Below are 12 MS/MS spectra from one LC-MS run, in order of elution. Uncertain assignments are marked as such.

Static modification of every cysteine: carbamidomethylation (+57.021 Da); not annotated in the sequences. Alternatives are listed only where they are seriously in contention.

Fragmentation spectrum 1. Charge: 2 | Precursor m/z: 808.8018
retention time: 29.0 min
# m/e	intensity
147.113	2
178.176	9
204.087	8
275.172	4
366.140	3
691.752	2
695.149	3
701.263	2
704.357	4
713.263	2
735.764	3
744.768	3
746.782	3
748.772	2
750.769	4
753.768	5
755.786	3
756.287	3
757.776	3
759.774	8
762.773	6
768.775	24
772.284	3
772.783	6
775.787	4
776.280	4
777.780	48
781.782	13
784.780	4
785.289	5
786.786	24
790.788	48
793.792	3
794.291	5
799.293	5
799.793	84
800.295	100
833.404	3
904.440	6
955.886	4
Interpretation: ESGEGAEAEGATAEGAK, carrying an iron(III) ion in place of three protons (+52.911 Da) at an undetermined site
Assignment confidence: possible
Runners-up: none
Assignments: 147.113 -> y1, 275.172 -> y3, 691.752 -> y15-H2O(2+), 695.149 -> b7-H2O, 704.357 -> y8, 735.764 -> y16-NH3(2+), 799.793 -> precursor-H2O(2+), 800.295 -> precursor-H2O(2+)+i, 833.404 -> y9, 904.440 -> y10

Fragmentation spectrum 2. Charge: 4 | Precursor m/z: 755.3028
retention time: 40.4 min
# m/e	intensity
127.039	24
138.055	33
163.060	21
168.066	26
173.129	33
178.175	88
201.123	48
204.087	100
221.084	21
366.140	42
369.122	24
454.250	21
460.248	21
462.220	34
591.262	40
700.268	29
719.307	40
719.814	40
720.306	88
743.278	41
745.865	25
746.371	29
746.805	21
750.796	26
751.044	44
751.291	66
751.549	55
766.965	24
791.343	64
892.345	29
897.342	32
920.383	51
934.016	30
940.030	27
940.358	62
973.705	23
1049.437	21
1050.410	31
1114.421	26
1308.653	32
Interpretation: VTEGVTEEEDKEAQGQEGEEAEEGEEK plus an iron(III) ion in place of three protons (+52.911 Da), site not determined
Assignment confidence: possible
Runners-up: none
Assignments: 173.129 -> a2, 201.123 -> b2, 462.220 -> y4, 591.262 -> y5, 720.306 -> y6, 750.796 -> precursor-H2O(4+), 751.044 -> precursor-NH3(4+), 751.291 -> precursor-NH3(4+)+i, 791.343 -> y7, 892.345 -> b16(2+), 920.383 -> y8, 940.030 -> y25(3+), 940.358 -> y25(3+)+i, 973.705 -> y26(3+), 1049.437 -> y9, 1114.421 -> b20(2+)

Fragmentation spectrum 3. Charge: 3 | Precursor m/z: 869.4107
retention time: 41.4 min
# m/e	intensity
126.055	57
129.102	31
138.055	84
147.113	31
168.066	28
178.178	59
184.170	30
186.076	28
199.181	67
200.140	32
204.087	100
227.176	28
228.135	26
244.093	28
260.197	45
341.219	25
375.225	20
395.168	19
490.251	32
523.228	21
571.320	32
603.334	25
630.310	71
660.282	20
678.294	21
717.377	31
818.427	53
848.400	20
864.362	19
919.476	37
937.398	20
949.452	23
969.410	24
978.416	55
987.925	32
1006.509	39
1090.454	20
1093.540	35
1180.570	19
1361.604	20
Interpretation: IINLDN[Deamidated]ESQTTSSSNNEKPEQEK
Assignment confidence: unlikely
Runners-up: IINLDNESQTTSSSNN[Deamidated]EKPEQEK, unlikely; IINLDNESQTTSSSN[Deamidated]NEKPEQEK, unlikely; IINLDNESQ[Deamidated]TTSSSNNEKPEQEK, unlikely
Assignments (best match): 129.102 -> y1-H2O, 147.113 -> y1, 199.181 -> a2, 227.176 -> b2, 341.219 -> b3, 630.310 -> y5

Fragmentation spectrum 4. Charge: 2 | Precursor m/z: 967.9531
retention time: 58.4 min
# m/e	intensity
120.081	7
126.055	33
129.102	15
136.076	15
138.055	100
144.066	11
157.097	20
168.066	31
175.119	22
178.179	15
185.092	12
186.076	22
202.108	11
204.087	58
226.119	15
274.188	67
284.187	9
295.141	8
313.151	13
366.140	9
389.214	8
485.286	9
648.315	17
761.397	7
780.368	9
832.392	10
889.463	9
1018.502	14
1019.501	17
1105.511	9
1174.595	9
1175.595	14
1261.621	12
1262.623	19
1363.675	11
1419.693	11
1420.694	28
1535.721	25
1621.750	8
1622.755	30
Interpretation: SPQSN[Deamidated]GTSGVEQICVDVR at M+1
Assignment confidence: probable
Runners-up: none
Calculated monoisotopic mass: 1932.8847 Da
Assignments: 157.097 -> a2, 175.119 -> y1, 185.092 -> b2, 274.188 -> y2, 295.141 -> b3-H2O, 313.151 -> b3, 389.214 -> y3, 648.315 -> y5, 761.397 -> y6, 889.463 -> y7, 1018.502 -> y8, 1019.501 -> y8+i, 1174.595 -> y10, 1175.595 -> y10+i, 1261.621 -> y11, 1262.623 -> y11+i, 1419.693 -> y13, 1420.694 -> y13+i, 1621.750 -> y15, 1622.755 -> y15+i

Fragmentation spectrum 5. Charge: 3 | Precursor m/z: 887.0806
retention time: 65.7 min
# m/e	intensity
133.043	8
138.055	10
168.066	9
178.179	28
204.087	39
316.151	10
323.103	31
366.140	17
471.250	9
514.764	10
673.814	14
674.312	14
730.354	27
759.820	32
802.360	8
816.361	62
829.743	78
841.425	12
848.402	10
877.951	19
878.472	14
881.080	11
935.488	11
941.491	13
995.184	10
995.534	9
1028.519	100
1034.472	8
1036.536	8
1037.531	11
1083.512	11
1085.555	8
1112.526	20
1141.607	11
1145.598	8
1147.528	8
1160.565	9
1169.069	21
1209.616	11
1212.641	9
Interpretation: LNQATVTSNRPGLFYGQCSEICGS
Assignment confidence: possible
Runners-up: none
Assignments: 133.043 -> imm. C(cam), 323.103 -> y3, 881.080 -> precursor-H2O(3+), 1085.555 -> b10, 1112.526 -> b20(2+), 1160.565 -> b21-NH3(2+), 1169.069 -> b21(2+)

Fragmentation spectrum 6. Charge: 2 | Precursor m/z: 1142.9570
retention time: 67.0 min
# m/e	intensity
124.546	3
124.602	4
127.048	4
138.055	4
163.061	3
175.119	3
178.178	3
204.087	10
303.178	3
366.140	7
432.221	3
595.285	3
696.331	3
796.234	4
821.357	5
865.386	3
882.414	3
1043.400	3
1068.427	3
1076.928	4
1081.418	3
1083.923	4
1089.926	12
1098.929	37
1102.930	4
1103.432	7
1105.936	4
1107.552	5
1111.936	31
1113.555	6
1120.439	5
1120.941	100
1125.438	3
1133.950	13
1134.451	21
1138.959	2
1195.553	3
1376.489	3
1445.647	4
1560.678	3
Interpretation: TVNDLEDSYGQQWTYEQR with an iron(III) ion in place of three protons (+52.911 Da); the site is not settled
Assignment confidence: likely
Runners-up: none
Assignments: 175.119 -> y1, 303.178 -> y2, 432.221 -> y3, 595.285 -> y4, 696.331 -> y5, 865.386 -> y6-NH3, 882.414 -> y6, 1083.923 -> y17-NH3(2+), 1133.950 -> precursor-H2O(2+), 1134.451 -> precursor-NH3(2+), 1195.553 -> y9, 1445.647 -> y11, 1560.678 -> y12

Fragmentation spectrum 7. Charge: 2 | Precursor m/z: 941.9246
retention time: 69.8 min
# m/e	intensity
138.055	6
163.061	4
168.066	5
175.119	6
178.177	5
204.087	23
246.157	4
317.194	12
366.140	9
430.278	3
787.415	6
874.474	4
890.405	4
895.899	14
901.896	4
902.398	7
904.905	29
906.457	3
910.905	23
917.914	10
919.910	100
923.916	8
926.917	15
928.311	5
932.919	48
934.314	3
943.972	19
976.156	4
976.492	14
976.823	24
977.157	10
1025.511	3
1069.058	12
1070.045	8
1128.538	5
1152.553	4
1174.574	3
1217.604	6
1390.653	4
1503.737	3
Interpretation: unassigned

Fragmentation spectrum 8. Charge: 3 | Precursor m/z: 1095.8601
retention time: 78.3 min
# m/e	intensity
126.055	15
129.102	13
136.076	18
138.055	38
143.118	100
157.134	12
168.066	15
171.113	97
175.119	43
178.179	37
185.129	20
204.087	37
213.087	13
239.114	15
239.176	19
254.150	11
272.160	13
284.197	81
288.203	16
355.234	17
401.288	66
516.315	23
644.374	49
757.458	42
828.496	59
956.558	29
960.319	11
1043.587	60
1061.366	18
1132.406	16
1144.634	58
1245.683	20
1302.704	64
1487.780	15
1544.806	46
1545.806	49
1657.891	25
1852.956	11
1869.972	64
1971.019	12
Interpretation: AVLASMDNEN[Deamidated]MHTPDIGGQGTTSQAIQDIIR at M+1
Assignment confidence: possible
Runners-up: AVLASMDN[Deamidated]ENMHTPDIGGQGTTSQAIQDIIR at M+1, possible; AVLASMDN[Deamidated]EN[Deamidated]MHTPDIGGQGTTSQAIQDIIR, unlikely
Assignments (best match): 143.118 -> a2, 157.134 -> int. LA-CO, 171.113 -> b2, 175.119 -> y1, 185.129 -> int. LA, 213.087 -> int. PD, 239.114 -> int. HT, 254.150 -> int. LAS-H2O, 272.160 -> int. LAS, 284.197 -> b3, 288.203 -> y2, 355.234 -> b4, 401.288 -> y3, 516.315 -> y4, 644.374 -> y5, 757.458 -> y6, 828.496 -> y7, 956.558 -> y8, 1043.587 -> y9, 1144.634 -> y10, 1245.683 -> y11, 1302.704 -> y12, 1487.780 -> y14, 1544.806 -> y15, 1545.806 -> y15+i, 1657.891 -> y16, 1852.956 -> y18-NH3, 1869.972 -> y18, 1971.019 -> y19

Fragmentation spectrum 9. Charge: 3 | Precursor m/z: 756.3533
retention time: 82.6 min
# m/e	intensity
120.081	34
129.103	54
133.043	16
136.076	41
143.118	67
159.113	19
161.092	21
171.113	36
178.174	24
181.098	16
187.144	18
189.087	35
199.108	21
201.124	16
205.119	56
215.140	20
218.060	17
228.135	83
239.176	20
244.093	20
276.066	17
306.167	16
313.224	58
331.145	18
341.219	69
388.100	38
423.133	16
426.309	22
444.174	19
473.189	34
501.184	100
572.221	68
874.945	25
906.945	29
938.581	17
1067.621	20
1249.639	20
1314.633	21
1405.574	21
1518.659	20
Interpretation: ADQELMTYSHDNIICGITSV
Assignment confidence: probable
Runners-up: none
Calculated monoisotopic mass: 2266.0246 Da
Assignments: 133.043 -> imm. C(cam), 136.076 -> imm. Y, 205.119 -> y2, 306.167 -> y3, 444.174 -> b4, 1405.574 -> b12, 1518.659 -> b13

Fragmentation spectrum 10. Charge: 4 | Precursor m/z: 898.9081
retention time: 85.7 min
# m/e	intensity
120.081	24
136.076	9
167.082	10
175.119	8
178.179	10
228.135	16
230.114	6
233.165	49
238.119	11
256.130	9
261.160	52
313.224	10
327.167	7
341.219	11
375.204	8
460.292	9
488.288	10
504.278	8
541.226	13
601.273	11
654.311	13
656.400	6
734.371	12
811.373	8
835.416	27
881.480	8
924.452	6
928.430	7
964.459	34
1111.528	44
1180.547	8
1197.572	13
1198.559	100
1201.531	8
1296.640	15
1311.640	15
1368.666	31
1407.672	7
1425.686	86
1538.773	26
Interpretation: LGLGIDEDDPTVDDTSAAVTEEM[Oxidation]PPLEGDDDTSR at M+1
Assignment confidence: possible
Runners-up: none
Assignments: 175.119 -> y1, 313.224 -> a4, 341.219 -> b4, 601.273 -> y11(2+), 928.430 -> b9, 1201.531 -> y11

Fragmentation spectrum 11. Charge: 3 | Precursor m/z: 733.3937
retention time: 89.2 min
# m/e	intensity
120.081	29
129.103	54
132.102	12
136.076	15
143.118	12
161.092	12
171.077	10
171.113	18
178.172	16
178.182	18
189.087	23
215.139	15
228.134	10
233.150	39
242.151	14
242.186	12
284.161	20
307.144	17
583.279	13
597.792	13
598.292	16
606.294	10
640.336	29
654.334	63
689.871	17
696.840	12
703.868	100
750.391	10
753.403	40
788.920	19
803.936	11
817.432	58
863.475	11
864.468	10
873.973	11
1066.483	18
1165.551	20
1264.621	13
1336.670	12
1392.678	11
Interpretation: KLMKACSSVAPRPPQDFHK at M+1
Assignment confidence: unlikely
Runners-up: VEPGVLPLGPALEGHENFPPK at M+1, unlikely
Assignments (best match): 120.081 -> imm. F, 129.103 -> y1-H2O, 242.186 -> b2, 689.871 -> y12(2+), 753.403 -> b14-H2O(2+), 817.432 -> b15-H2O(2+)

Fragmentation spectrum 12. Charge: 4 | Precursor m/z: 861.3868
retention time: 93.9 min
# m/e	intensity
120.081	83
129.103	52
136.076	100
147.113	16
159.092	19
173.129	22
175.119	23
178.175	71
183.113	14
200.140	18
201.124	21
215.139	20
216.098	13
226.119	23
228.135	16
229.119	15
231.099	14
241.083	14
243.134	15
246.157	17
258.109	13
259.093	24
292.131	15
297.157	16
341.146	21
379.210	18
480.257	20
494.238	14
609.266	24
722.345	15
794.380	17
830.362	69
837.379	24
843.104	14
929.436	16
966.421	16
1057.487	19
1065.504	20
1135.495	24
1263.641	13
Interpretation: KADYQAVDDEIEANIEEIDANEEDIDDGFR at M+1
Assignment confidence: likely
Runners-up: KADYQAVDDEIEAN[Deamidated]IEEIDANEEDIDDGFR, unlikely; KADYQAVDDEIEANIEEIDAN[Deamidated]EEDIDDGFR, unlikely
Assignments (best match): 120.081 -> imm. F, 136.076 -> imm. Y, 175.119 -> y1, 183.113 -> b2-NH3, 200.140 -> b2, 297.157 -> b3-H2O, 379.210 -> y3, 494.238 -> y4, 609.266 -> y5, 722.345 -> y6, 837.379 -> y7, 966.421 -> y8, 1135.495 -> b10

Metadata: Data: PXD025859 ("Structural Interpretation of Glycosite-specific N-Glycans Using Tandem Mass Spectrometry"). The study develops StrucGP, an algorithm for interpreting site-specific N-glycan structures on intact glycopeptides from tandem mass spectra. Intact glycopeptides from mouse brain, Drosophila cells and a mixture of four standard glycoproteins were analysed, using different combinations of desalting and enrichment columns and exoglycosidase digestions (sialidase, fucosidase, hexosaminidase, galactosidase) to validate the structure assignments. Conditions of this sample: organism: Mus musculus; material: brain; treatment: hexosaminidase. Protease used: trypsin. Mass spectrometer Orbitrap Fusion Lumos, fragmentation HCD.